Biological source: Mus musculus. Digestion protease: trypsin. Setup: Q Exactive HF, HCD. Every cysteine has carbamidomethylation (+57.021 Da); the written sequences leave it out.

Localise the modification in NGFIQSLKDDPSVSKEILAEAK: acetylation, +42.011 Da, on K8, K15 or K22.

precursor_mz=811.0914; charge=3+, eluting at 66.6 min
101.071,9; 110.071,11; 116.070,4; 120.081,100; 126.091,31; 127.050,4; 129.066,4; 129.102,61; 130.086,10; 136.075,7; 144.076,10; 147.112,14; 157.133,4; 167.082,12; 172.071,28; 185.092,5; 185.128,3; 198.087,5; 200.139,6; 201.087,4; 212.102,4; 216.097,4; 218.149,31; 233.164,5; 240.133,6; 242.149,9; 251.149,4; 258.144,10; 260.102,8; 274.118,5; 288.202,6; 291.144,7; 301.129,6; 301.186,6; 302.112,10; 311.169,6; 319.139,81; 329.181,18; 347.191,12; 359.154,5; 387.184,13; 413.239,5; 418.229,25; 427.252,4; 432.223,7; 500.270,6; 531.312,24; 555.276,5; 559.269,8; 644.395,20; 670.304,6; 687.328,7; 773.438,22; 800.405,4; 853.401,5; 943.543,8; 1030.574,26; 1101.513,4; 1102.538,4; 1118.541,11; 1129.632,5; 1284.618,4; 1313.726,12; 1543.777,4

Looking at y9 at 1030.574, b10 at 1118.541 and y12 at 1313.726, the match is with K15, not with K8. K15 accounts for y2 at 218.149, y4 at 418.229 and y5 at 531.312, which K22 cannot do. The answer is K15, corresponding to NGFIQSLKDDPSVSK[Acetyl]EILAEAK.

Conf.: 0.90
Labelled peaks: 101.071 imm. Q | 120.081 imm. F | 126.091 imm. K(ac)-NH3 | 129.102 y1-H2O | 130.086 y1-NH3 | 144.076 a2 | 147.112 y1 | 157.133 internal LA-CO | 167.082 internal PS-H2O | 172.071 b2 | 185.092 internal PS | 185.128 internal LA | 198.087 internal QS-H2O | 200.139 y2-H2O | 201.087 internal AE | 216.097 internal QS | 218.149 y2 | 240.133 internal SK[Acetyl]-H2O | 242.149 internal IQ | 258.144 internal SK[Acetyl] | 291.144 a3 | 301.129 b3-H2O | 302.112 b3-NH3 | 319.139 b3 | 329.181 y3-H2O | 347.191 y3 | 359.154 internal KDD | 387.184 internal SK[Acetyl]E | 413.239 internal K[Acetyl]EI | 418.229 y4 | 427.252 internal EILA | 432.223 b4 | 500.270 internal SK[Acetyl]EI | 531.312 y5 | 644.395 y6 | 773.438 y7 | 943.543 y8 | 1030.574 y9 | 1101.513 b10-NH3 | 1118.541 b10 | 1129.632 y10 | 1284.618 b12-H2O | 1313.726 y12 | 1543.777 y14